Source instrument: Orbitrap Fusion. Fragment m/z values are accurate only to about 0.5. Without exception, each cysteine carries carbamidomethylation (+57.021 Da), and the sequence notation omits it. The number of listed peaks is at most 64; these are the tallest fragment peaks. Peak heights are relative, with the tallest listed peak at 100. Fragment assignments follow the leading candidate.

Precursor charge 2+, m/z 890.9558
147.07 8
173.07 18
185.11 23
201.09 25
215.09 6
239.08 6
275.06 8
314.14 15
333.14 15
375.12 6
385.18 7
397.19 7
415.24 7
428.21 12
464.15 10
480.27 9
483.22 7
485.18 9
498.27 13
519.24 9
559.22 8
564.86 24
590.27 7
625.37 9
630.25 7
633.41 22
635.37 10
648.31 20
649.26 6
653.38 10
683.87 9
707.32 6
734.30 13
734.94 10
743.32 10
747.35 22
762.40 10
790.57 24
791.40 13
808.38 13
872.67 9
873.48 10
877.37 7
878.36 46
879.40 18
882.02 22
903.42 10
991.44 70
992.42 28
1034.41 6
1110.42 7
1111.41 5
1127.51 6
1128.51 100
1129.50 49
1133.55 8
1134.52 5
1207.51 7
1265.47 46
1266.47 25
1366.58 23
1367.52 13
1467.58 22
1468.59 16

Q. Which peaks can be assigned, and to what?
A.
- 185.11: y1
- 428.21: y3
- 485.18: y4
- 648.31: y5
- 747.35: y6
- 878.36: y7
- 991.44: y8
- 1128.51: y9
- 564.86: y9++
- 1265.47: y10
- 633.41: y10++
- 1366.58: y11
- 683.87: y11++
- 1467.58: y12
- 201.09: b2
- 415.24: b4
- 653.38: b6
- 903.42: b8
- 1034.41: b9
- 1133.55: b10
- 630.25: y5-H2O
- 1110.42: y9-H2O
- 397.19: b4-H2O
- 498.27: b5-H2O
- 635.37: b6-H2O
- 173.07: a2
- 625.37: a6
- 762.40: a7
- 314.14: y2 or b3
- 734.30: y12++ or b13++
- 882.02: p-H2O++
- 649.26: y5 isotope
- 879.40: y7 isotope
- 992.42: y8 isotope
- 1129.50: y9 isotope
- 1134.52: b10 isotope
- 1266.47: y10 isotope
- 1367.52: y11 isotope
- 1468.59: y12 isotope

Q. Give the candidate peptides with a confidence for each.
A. SLITTHHLMVYGNER(+10.01)
P(correct): 0.99